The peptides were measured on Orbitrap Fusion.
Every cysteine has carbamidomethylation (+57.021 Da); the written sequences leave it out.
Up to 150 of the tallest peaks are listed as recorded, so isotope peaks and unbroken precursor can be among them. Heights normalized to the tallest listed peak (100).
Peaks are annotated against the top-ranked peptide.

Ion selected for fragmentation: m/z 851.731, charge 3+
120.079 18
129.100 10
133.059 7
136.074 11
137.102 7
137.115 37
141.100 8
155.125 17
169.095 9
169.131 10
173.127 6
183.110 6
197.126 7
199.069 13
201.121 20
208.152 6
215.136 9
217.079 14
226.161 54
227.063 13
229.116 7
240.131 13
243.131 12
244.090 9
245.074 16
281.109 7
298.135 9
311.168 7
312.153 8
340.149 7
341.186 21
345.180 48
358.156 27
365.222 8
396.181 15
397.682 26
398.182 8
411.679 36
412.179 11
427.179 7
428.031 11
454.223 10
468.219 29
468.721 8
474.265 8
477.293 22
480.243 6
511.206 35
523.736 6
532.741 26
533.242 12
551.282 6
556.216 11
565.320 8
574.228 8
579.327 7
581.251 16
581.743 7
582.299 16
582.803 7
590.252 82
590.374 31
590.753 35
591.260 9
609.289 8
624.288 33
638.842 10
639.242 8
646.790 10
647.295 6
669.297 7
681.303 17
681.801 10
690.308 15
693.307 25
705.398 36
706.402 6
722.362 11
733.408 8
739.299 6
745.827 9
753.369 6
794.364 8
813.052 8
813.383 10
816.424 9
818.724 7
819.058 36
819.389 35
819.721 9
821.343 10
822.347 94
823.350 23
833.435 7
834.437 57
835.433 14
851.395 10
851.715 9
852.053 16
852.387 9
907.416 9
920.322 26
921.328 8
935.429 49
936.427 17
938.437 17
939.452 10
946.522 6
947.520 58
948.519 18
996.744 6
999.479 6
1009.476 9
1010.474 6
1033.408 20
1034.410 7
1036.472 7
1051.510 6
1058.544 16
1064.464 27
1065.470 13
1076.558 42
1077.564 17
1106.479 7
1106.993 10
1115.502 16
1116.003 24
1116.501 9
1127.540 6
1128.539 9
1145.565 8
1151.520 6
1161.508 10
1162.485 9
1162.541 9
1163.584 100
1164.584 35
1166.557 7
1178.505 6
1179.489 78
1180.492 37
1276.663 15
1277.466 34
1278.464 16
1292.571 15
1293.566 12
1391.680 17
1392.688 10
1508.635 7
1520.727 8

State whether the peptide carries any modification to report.
Modified: yes (a heavy SILAC label on R1, phosphorylation on S6, a heavy SILAC label on K18 and a heavy SILAC label on K21).

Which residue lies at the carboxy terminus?
Lysine (K)

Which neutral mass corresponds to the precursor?
Evaluating 3 × (m/z − 1.00728) gives 2552.171 Da.

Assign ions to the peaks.
137.12 y1-18; 155.13 y1; 173.13 int. LS-28; 183.11 int. LS-18; 199.07 int. SE-18; 201.12 int. LS; 208.15 y2-18; 215.14 int. EL-28; 217.08 int. SE; 226.16 y2; 227.06 int. ED-18; 229.12 int. DI; 243.13 int. EL; 245.07 int. ED; 340.15 int. LED-18; 341.19 y3; 358.16 int. LED; 365.22 int. DLK(+8.01); 396.18 b3; 411.68 b7-98(2+); 412.18 b7-98(2+) iso1; 468.22 b8-98(2+); 468.72 b8-98(2+) iso1; 474.27 y8(2+); 477.29 y4; 480.24 int. DLK(+8.01)D; 511.21 b4; 532.74 b9-98(2+); 533.24 b9-98(2+) iso1; 582.30 y10(2+); 582.80 y10(2+) iso1; 590.25 b10-98(2+); 590.37 y5; 590.75 b10-98(2+) iso1; 591.26 b10-98(2+) iso2; 624.29 b5; 638.84 y11(2+); 639.24 b10(2+); 646.79 b11-98(2+); 647.30 b11-98(2+) iso1; 690.31 b12-98(2+); 693.31 b6-98; 705.40 y6; 706.40 y6 iso1; 739.30 b12(2+); 816.42 y7-18; 819.06 prec-98(3+); 819.39 prec-98(3+) iso1; 819.72 prec-98(3+) iso2; 822.35 b7-98; 823.35 b7-98 iso1; 834.44 y7; 835.43 y7 iso1; 851.72 prec(3+); 852.05 prec(3+) iso1; 852.39 prec(3+) iso2; 920.32 b7; 921.33 b7 iso1; 935.43 b8-98; 936.43 b8-98 iso1; 947.52 y8; 948.52 y8 iso1; 1033.41 b8; 1034.41 b8 iso1; 1058.54 y9-18; 1064.46 b9-98; 1065.47 b9-98 iso1; 1076.56 y9; 1077.56 y9 iso1; 1106.99 b18(2+); 1115.50 b19-98(2+); 1116.00 b19-98(2+) iso1; 1116.50 b19-98(2+) iso2; 1163.58 y10; 1164.58 y10 iso1; 1179.49 b10-98; 1180.49 b10-98 iso1; 1276.66 y11; 1277.47 b10; 1278.46 b10 iso1; 1292.57 b11-98; 1293.57 b11-98 iso1; 1391.68 y12; 1392.69 y12 iso1; 1508.64 b13-98; 1520.73 y13

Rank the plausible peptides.
R(+10.01)NDDIS(+79.97)ELEDLSELEDLK(+8.01)DAK(+8.01)
Confidence in the match: 99%

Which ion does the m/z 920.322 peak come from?
Peak at m/z 920.322, assigned b7: the first 7 residues (RNDDISE), charge 1+.

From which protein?
SWI/SNF-related matrix-associated actin-dependent regulator of chromatin subfamily A containing DEAD/H box 1 (SMARCAD1, Q9H4L7), residues 141 to 161.